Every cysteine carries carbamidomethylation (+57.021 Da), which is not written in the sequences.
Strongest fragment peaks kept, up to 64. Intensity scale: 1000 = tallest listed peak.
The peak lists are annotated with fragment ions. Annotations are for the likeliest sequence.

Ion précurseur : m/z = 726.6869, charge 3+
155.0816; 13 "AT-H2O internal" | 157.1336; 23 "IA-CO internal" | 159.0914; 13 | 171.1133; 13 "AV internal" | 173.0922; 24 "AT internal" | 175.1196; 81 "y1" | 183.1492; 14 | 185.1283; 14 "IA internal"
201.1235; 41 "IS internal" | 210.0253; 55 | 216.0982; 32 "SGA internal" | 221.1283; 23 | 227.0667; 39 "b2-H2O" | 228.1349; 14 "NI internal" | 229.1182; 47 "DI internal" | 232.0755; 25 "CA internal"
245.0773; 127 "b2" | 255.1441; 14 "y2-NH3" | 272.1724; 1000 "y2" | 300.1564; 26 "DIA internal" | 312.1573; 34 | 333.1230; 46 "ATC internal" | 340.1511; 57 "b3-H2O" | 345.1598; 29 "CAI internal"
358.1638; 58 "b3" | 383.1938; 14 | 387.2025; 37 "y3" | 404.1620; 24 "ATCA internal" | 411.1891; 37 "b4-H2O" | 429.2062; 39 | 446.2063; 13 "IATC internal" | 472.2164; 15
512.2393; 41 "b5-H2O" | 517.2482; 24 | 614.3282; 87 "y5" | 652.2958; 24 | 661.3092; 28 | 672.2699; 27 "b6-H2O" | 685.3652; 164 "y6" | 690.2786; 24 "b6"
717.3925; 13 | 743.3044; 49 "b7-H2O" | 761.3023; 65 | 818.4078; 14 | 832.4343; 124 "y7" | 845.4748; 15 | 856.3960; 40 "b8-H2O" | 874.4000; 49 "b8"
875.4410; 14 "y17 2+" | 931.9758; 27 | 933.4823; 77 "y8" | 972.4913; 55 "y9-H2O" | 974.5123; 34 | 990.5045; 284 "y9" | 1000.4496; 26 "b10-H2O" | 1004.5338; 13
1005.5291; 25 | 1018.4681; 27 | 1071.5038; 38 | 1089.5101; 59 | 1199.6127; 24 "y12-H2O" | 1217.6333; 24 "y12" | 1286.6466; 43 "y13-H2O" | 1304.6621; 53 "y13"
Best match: EDIATCAISGAVGTFANIDPR [secure]
Modified residues: only the fixed ones
Formula: C92H148N26O33S
Precursor mass error: -1.6 ppm
Share of listed intensity explained: 83%
Bond coverage: 14 of 20
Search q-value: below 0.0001
Neutral mass: 2177.039 Da

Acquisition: The digesting enzyme was trypsin. The mass spectrometer was Q Exactive.